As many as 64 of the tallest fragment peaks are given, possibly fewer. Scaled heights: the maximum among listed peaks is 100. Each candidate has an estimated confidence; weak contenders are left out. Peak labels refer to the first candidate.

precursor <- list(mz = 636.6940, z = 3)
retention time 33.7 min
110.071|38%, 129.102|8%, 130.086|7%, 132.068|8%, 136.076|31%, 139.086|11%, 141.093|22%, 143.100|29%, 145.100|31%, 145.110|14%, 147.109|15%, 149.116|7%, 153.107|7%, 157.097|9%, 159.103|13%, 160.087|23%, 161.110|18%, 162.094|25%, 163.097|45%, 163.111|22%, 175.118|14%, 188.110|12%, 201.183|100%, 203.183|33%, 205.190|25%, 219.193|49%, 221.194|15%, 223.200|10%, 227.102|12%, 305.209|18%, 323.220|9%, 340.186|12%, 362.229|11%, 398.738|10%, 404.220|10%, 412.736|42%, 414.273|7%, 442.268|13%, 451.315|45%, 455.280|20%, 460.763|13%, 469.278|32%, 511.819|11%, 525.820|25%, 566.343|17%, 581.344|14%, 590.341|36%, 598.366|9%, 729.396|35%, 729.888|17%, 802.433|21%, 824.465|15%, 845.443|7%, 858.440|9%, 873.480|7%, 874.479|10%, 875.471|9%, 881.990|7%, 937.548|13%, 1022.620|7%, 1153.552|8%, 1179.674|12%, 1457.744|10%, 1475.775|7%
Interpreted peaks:
451.315 → y1
412.736 → b4 2+
110.071 → immonium H
590.341 → b7 2+
469.278 → b5 2+
136.076 → immonium Y
525.820 → b6 2+
305.209 → whole tag
566.343 → y2
824.465 → b4
581.344 → b2-NH3
937.548 → b5
442.268 → b1
460.763 → b5-NH3 2+
1179.674 → b7
340.186 → PEL internal
404.220 → b4-NH3 2+
858.440 → y4
598.366 → b2
414.273 → a1
Match: [iTRAQ8plex]-HRPELIEYDK[iTRAQ8plex]
ID confidence: very high
Mods: an iTRAQ 8-plex tag on the N-terminus and an iTRAQ 8-plex tag on K10; Elemental formula: C72[13C]14H138N22[15N]2O24; Mass error: -6.5 ppm; Backbone bonds with an ion: 8 of 9; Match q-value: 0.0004; From protein: Alpha-actinin-4 (ACTN4, O43707); Protein positions: 205-214; Protein's organism: Homo sapiens; Observed mass: 1907.060 Da; Order not fixed by the main ion series: P3-E4

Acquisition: The sample was obtained from Homo sapiens. The sample was digested using trypsin. Mass spectrometer: Q Exactive.